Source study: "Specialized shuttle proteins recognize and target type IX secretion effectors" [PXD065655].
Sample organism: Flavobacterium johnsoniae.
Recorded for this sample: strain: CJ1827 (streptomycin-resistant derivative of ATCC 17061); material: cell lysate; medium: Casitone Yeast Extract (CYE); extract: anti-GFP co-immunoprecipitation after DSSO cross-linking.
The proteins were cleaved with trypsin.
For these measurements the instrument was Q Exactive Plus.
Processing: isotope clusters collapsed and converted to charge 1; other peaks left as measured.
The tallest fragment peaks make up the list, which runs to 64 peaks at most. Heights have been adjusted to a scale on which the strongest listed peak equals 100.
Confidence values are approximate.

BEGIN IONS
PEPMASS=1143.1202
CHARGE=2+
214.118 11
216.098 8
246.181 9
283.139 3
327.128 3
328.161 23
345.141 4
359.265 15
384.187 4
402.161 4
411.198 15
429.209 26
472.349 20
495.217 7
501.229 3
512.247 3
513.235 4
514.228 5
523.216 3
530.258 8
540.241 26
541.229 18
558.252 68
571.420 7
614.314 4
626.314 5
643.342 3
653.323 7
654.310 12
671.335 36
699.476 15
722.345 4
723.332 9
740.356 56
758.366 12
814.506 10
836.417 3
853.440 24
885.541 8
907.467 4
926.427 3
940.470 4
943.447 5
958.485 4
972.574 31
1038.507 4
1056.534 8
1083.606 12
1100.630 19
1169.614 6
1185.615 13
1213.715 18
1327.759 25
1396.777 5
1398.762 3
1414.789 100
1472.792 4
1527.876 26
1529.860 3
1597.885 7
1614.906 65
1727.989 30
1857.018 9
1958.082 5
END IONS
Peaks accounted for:
246.181,y2 +VK
359.265,y3 +L
472.349,y4 +L
571.420,y5 +V
699.476,y6 +Q
814.506,y7 +D
885.541,y8 +A
972.574,y9 +S
1100.630,y10 +Q
1213.715,y11 +L
1327.759,y12 +N
1414.789,y13 +S
1527.876,y14 +I
1614.906,y15 +S
1727.989,y16 +L
1857.018,y17 +E
1958.082,y18 +T
214.118,b2 +(+57.02)-VG
328.161,b3 +N
429.209,b4 +T
558.252,b5 +E
671.335,b6 +L
758.366,b7 +S
958.485,b9 +IS
1185.615,b11 +NL
1083.606,y10-NH3
1396.777,y13-H2O
1597.885,y15-NH3
411.198,b4-H2O
540.241,b5-H2O
541.229,b5-NH3
653.323,b6-H2O
654.310,b6-NH3
740.356,b7-H2O
853.440,b8-H2O
940.470,b9-H2O
530.258,a5
643.342,a6
216.098,internal-NT
327.128,internal-NTE-H2O
345.141,internal-NTE
402.161,internal-GNTE
Sequence: (+57.02)-VGNTELSISNLQSADQVLLVK (moderate)
Observed mass: 2284.226 Da